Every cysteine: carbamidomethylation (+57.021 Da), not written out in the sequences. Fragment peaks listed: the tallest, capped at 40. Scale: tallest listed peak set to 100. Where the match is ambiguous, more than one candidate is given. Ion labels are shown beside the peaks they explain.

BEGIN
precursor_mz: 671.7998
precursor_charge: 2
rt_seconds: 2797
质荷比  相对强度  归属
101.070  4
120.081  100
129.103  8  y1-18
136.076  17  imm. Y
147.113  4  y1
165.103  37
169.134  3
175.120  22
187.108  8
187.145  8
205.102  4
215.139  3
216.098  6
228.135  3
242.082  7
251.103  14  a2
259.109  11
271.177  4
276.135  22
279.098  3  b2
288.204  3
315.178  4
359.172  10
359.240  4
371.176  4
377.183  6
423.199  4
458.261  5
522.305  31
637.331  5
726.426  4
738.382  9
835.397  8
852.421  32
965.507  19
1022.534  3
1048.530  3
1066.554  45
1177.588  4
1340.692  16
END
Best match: DYINYYSYNK
ID confidence: tentative, 60%
Lower-ranked matches: something unlisted, tentative, 40%
Measured neutral mass: 1341.585 Da
Probable co-eluting peptide: FQTINTDYALR (2+, m/z 671.35): 175.12 = y1 | 276.14 = b2 | 288.20 = y2 | 359.24 = y3 | 377.18 = b3 | 522.31 = y4 | 637.33 = y5 | 738.38 = y6 | 852.42 = y7 | 965.51 = y8 | 1066.55 = y9

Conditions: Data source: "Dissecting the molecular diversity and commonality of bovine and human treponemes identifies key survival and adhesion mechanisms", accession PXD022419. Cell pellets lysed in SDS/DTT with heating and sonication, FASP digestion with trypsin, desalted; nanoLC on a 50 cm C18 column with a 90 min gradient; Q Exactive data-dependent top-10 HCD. The sample: material: cell pellet. Peptides were generated by digestion with trypsin. Acquired on Q Exactive.